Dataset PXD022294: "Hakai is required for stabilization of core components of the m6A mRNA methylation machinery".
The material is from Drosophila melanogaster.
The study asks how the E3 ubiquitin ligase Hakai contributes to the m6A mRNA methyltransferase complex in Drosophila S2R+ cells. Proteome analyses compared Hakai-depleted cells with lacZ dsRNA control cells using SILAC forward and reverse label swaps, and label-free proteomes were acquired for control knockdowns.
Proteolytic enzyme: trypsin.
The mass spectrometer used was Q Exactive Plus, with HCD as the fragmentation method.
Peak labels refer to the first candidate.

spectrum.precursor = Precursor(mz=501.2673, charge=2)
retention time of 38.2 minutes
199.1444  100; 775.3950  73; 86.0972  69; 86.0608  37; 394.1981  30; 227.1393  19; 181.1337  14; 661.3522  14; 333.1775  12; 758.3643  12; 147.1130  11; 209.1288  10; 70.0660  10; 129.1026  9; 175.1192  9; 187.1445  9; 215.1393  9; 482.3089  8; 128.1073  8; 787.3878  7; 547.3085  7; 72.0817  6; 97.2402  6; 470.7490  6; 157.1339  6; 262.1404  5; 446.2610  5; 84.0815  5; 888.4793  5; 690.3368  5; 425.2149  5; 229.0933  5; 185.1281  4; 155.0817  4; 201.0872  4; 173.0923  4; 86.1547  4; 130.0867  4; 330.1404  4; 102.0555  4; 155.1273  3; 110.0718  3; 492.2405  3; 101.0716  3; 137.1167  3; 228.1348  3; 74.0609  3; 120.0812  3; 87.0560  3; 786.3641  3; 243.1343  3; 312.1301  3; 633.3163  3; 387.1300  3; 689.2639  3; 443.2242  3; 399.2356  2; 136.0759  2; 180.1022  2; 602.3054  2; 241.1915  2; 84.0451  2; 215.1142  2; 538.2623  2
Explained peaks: a2 = 199.1444, y7 = 775.3950, imm. L/I = 86.0972, a1 = 86.0608, b2 = 227.1393, y6 = 661.3522, y3 = 333.1775, y7-NH3 = 758.3643, y1 = 147.1130, b2-H2O = 209.1288, y1-H2O = 129.1026, internal TI-CO = 187.1445, internal TI = 215.1393, y5 = 547.3085, internal IA-CO = 157.1339, y2 = 262.1404, y4 = 446.2610, imm. K-NH3 = 84.0815, y8 = 888.4793, internal NN = 229.0933, internal IA = 185.1281, y1-NH3 = 130.0867, internal NNT = 330.1404, internal IN = 228.1348, imm. T = 74.0609, imm. N = 87.0560, internal NNT-H2O = 312.1301, internal INNT = 443.2242, b5-H2O = 538.2623
Possible identities: {"[+42.0106]-AINNTIADK": 0.80}